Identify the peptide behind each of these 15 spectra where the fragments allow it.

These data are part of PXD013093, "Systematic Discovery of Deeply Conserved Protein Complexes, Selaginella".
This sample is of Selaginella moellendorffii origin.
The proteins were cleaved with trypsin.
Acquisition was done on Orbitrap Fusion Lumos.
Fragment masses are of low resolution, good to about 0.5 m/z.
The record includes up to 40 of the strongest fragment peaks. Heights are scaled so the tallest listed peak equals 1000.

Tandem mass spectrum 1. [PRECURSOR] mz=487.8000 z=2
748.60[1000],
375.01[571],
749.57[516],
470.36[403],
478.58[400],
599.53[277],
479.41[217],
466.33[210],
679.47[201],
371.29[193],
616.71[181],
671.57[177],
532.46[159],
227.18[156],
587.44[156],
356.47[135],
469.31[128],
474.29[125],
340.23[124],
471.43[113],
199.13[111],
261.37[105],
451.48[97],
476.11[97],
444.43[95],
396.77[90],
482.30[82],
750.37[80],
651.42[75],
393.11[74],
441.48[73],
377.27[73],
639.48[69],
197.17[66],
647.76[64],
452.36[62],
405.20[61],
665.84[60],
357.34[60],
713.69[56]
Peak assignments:
| m/z | ion |
|---|---|
| 651.42 | y5 |
| 748.60 | y6 +P |
| 227.18 | b2 +LL |
| 713.69 | b6 |
| 199.13 | a2 |
| 375.01 | y6++ or y3 |
| 478.58 | p-H2O++ |
| 749.57 | y6 isotope |
Call: LLPLYLDK [weak, 40%]; alternatively something else [weak, 60%]
Observed mass: 973.585 Da

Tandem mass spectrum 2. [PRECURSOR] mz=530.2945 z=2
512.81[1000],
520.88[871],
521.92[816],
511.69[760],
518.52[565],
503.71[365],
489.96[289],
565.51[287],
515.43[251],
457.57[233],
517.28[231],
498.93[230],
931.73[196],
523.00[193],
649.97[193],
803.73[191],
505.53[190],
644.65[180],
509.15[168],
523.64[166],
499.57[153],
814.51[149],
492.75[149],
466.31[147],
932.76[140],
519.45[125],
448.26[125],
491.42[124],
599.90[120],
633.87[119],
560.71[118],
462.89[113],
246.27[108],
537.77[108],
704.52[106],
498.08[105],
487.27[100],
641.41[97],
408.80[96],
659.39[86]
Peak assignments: no assignments
Call: none found
Observed mass: 1058.574 Da

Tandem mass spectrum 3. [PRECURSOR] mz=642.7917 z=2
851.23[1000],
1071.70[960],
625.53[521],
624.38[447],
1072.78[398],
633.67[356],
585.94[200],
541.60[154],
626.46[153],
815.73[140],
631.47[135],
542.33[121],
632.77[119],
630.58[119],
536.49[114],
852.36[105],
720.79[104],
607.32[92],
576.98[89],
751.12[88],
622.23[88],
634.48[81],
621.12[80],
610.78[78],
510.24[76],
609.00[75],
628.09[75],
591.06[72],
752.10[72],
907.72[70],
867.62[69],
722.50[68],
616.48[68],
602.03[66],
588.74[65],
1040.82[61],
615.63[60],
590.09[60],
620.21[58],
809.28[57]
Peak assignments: no assignments
Call: no reliable match
Observed mass: 1283.569 Da

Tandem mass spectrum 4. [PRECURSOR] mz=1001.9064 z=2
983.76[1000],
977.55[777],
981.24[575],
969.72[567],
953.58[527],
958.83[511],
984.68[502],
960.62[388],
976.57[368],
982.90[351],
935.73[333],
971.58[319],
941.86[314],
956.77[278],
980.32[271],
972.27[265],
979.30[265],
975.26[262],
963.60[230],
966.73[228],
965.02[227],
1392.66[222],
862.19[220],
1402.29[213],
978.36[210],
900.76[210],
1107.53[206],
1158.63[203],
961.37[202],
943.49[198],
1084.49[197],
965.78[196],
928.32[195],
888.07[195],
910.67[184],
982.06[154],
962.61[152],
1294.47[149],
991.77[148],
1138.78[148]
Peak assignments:
| m/z | ion |
|---|---|
| 1392.66 | y14 |
| 958.83 | y19++ |
Call: SEGSSYGGSSYNSGSSYGNR [weak, 40%]; alternatively something else [weak, 60%]
Observed mass: 2001.798 Da

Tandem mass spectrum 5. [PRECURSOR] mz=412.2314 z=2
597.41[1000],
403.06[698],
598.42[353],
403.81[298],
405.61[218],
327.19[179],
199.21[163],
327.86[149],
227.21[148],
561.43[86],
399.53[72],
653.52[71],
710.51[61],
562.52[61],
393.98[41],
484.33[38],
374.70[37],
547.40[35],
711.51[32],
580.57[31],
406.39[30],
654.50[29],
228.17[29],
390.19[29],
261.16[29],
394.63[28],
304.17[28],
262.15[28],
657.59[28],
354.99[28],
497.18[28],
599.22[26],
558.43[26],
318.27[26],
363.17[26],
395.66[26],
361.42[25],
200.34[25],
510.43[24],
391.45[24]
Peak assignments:
| m/z | ion |
|---|---|
| 363.17 | y3 +TDK |
| 597.41 | y5 +YA |
| 710.51 | y6 +L |
| 227.21 | b2 +LL |
| 199.21 | a2 |
| 403.06 | p-H2O++ |
| 598.42 | y5 isotope |
| 711.51 | y6 isotope |
Call: LLYATDK [weak, 60%]; alternatively something else [weak, 40%]
Observed mass: 822.448 Da

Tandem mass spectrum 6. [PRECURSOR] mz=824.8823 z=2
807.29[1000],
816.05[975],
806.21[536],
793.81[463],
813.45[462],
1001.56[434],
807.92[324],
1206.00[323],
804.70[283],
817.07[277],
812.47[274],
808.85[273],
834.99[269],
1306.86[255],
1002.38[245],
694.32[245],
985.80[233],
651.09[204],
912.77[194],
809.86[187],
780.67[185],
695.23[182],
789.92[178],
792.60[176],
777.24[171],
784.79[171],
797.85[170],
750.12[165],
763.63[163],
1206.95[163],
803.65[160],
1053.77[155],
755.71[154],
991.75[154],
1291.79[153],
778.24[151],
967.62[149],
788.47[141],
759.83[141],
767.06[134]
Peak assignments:
| m/z | ion |
|---|---|
| 1001.56 | y10 |
| 651.09 | y13++ +PSD |
| 694.32 | y14++ +S |
| 816.05 | p-H2O++ |
| 1002.38 | y10 isotope |
Call: NFSPSDDSNPGIGSVR [weak, 60%]; alternatively something else [weak, 40%]
Observed mass: 1647.750 Da

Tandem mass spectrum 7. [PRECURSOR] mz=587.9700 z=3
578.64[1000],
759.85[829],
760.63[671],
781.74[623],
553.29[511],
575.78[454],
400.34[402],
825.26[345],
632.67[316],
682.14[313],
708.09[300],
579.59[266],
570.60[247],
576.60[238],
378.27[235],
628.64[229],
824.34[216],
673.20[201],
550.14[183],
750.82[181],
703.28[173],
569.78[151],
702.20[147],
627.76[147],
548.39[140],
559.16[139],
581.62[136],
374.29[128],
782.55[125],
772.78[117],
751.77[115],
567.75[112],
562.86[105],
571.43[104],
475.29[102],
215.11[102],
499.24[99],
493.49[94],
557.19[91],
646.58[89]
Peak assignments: no assignments
Call: unidentified
Observed mass: 1760.888 Da

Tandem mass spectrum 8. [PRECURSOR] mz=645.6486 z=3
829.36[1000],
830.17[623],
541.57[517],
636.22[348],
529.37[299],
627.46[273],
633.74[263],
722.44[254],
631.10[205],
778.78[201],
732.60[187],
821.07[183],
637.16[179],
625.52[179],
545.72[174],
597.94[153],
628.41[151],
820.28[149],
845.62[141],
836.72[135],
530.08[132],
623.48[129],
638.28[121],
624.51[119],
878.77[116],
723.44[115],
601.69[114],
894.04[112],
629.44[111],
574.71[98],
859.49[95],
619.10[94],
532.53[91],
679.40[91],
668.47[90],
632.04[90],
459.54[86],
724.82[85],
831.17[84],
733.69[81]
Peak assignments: no assignments
Call: none found
Observed mass: 1933.924 Da

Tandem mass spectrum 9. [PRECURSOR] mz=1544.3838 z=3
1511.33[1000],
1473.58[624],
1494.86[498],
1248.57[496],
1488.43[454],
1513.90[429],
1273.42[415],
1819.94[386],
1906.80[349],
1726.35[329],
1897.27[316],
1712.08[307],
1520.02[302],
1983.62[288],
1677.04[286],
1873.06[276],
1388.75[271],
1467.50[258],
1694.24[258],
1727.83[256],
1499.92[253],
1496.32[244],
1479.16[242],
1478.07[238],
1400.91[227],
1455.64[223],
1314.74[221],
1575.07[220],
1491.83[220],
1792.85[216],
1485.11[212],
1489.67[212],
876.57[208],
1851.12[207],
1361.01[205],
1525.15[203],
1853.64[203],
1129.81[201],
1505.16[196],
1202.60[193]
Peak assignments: no assignments
Call: none found
Observed mass: 4630.130 Da

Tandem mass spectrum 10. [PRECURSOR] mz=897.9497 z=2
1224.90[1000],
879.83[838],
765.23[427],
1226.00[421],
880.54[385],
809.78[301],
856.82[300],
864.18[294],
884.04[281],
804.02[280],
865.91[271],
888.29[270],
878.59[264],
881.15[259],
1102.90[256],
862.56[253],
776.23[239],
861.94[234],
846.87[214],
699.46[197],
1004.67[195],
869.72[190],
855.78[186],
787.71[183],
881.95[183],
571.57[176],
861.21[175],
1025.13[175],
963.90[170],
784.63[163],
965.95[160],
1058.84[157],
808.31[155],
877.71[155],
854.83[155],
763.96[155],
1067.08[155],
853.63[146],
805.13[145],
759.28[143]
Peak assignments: no assignments
Call: no confident match
Observed mass: 1793.885 Da

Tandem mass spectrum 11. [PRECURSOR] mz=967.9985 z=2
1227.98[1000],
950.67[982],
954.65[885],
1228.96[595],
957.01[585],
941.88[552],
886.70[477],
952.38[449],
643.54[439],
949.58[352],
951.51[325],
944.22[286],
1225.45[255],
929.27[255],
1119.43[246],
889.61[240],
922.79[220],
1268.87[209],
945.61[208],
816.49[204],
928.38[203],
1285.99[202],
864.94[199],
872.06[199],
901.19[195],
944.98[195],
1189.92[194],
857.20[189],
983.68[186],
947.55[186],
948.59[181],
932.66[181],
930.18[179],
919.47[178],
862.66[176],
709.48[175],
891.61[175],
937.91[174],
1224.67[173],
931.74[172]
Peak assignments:
| m/z | ion |
|---|---|
| 862.66 | b7 |
| 949.58 | b8 +S |
| 932.66 | y18++ or b8-NH3 |
Call: AVREMM(ox)KSSSKPAAAAAGR [very weak, 15%]; alternatively AVREM(ox)MKSSSKPAAAAAGR [very weak, 15%]; alternatively EWNTFIRGDGSQIKQR [very weak, 10%]; alternatively something else [weak, 60%]
Observed mass: 1933.982 Da

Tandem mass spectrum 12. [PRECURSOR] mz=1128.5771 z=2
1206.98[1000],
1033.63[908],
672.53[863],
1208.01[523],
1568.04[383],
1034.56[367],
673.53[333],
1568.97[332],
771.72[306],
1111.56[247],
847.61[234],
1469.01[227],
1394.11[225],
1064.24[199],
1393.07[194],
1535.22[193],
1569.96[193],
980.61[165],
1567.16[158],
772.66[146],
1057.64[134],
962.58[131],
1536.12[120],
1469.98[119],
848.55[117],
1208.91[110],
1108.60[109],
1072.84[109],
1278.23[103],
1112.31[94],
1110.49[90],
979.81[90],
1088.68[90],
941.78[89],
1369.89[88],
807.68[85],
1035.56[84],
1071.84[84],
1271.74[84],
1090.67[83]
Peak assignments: no assignments
Call: unassigned
Observed mass: 2255.140 Da

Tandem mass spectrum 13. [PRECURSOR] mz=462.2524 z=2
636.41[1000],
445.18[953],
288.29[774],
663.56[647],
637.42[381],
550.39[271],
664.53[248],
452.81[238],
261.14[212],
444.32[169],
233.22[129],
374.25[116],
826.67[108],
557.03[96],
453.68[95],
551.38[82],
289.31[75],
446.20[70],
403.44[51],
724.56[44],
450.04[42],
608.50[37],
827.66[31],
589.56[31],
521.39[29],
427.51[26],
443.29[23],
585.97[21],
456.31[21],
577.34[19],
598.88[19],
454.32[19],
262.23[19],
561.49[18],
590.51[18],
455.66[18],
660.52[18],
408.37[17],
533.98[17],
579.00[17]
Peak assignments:
| m/z | ion |
|---|---|
| 288.29 | y2 +IR |
| 403.44 | y3 +D |
| 550.39 | y4 +F |
| 663.56 | y5 +I |
| 826.67 | y6 +Y |
| 261.14 | b2 +PY |
| 374.25 | b3 +I |
| 521.39 | b4 +F |
| 636.41 | b5 +D |
| 233.22 | a2 |
| 608.50 | a5 |
| 551.38 | y4 isotope |
| 637.42 | b5 isotope |
| 664.53 | y5 isotope |
| 827.66 | y6 isotope |
Call: PYIFDIR [strong, 85%]; alternatively something else [very weak, 15%]
Mods: none; Chemical formula: C45H66N10O11; Bond coverage: 5 of 6; Observed mass: 922.490 Da

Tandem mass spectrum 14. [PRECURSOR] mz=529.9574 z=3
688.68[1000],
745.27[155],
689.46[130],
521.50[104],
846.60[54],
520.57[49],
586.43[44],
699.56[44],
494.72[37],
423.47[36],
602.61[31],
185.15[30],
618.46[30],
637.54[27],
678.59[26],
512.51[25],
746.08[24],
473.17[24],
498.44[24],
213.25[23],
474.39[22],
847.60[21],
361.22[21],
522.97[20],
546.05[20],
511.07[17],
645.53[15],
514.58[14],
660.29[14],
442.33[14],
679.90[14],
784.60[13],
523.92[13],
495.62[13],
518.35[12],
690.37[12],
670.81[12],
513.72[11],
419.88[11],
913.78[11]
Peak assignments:
| m/z | ion |
|---|---|
| 602.61 | y11++ |
| 688.68 | y13++ +GD |
| 745.27 | y14++ +L |
| 213.25 | b2 +VL |
| 498.44 | b5 +GDL |
| 185.15 | a2 |
Call: VLGDLGDLQDSSIKK [moderate, 80%]; alternatively something else [very weak, 20%]
Observed mass: 1586.850 Da

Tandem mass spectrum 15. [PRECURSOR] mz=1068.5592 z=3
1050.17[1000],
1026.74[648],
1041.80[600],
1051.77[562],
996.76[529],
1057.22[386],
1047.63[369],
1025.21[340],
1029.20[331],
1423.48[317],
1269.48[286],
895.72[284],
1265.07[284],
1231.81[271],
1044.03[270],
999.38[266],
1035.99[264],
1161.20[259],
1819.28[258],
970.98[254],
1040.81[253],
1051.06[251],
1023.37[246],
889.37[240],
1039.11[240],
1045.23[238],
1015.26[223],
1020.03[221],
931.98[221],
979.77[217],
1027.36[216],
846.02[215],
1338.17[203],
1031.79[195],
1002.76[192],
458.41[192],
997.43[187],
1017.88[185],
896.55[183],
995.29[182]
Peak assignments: no assignments
Call: unidentified
Observed mass: 3202.656 Da